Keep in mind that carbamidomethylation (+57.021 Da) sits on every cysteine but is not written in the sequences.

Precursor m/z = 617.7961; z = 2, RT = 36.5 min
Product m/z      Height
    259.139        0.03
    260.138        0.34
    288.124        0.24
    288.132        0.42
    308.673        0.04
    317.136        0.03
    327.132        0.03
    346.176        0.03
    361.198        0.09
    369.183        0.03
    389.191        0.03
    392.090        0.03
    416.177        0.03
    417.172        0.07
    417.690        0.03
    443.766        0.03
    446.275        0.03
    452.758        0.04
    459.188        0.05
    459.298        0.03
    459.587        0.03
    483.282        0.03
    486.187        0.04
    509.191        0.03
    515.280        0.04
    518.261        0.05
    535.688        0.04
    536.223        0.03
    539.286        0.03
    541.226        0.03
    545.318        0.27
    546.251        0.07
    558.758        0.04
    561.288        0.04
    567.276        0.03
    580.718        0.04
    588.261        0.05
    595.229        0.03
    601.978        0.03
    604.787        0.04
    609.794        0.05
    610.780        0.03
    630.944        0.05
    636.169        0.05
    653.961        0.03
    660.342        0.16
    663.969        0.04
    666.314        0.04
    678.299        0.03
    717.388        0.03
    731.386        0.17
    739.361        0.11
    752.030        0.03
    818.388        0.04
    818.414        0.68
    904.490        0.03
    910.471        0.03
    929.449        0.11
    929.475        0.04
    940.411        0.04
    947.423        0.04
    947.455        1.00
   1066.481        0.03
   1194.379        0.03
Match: TWESADAIWR (prob. 0.99)
Modifications: none | Share of listed intensity explained: 61% | Bonds covered: 7 of 9 | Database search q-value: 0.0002 | Source protein: Ubiquinone biosynthesis protein COQ9 (CCNA_03405, A0A0H3CD66) | Precursor neutral mass: 1233.578 Da | Residues the ladder does not order: A7-I8, W9-R10
Fragment annotation:
a2	260.138
b2	288.132
y2	361.198
b3	417.172
y4	545.318
y9-NH3^2	558.758
y9^2	567.276
y5	660.342
y6	731.386
y7	818.414
y8-H2O	929.449
y8	947.455

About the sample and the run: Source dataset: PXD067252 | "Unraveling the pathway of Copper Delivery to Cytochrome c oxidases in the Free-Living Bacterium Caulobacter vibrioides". Organism(s): Caulobacter vibrioides NA1000. The sample: strain: NA1000; material: whole cells. The protein sample was treated with trypsin for digestion. The instrument in this experiment was timsTOF Pro.